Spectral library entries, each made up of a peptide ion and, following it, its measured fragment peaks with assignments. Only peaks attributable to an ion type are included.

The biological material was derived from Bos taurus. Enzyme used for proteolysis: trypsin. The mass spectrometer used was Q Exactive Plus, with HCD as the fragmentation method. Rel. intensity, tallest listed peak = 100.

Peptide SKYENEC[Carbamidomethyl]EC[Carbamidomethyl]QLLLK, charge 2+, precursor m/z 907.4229
129.102 100 y1-H2O
130.086 17 y1-NH3
136.076 14 immonium Y
147.113 36 y1
198.124 9 b2-H2O
199.108 4 b2-NH3
216.134 49 b2
242.187 6 y2-H2O
260.197 39 y2
265.118 6 int(YE-CO)
289.096 5 int(C[Carbamidomethyl]Q)
293.113 8 int(YE)
361.187 15 b3-H2O
373.280 24 y3
379.197 23 b3
407.157 4 int(YEN)
486.364 11 y4
490.228 5 b4-H2O
508.242 16 b4
605.257 5 b5-NH3
664.749 9 b10²⁺
721.289 7 b11²⁺
734.300 6 b6-NH3
751.324 6 b6
774.456 11 y6
863.909 6 y13²⁺
898.419 5 prec-H2O²⁺
898.919 9 prec-NH3²⁺
903.496 10 y7
1040.395 5 b8
1063.533 25 y8
1192.569 16 y9
1306.613 27 y10
1328.493 10 b10
1417.640 5 y11-H2O
1435.656 23 y11
1441.571 11 b11
1554.655 12 b12
1598.721 30 y12
1667.731 5 b13
ID confidence: 90%